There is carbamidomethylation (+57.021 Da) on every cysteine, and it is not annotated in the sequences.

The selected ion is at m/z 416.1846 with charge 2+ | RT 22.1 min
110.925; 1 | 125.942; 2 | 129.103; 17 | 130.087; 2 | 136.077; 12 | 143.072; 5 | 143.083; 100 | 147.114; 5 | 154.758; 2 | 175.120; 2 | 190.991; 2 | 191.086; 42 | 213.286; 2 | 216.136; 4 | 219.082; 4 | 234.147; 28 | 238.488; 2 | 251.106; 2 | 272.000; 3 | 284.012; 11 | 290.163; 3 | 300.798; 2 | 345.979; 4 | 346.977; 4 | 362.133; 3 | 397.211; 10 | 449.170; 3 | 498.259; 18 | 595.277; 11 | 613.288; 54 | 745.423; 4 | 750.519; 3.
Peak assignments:
y1: 147.11
y2: 234.15
y3: 397.21
y4: 498.26
y5: 613.29
b2: 219.08
y1-H2O: 129.10
y1-NH3: 130.09
y2-H2O: 216.14
y5-H2O: 595.28
a2: 191.09
internal YS: 251.11
Imm-Y: 136.08
Leading candidate: SMDTYSK
Probability: 0.99
Alternative assignments: nothing close
Modifications: none; Neutral mass: 830.355 Da; Order taken from the database: S1-M2

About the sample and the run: Species: Homo sapiens. Cleavage enzyme: trypsin. MS/MS fragmentation: HCD.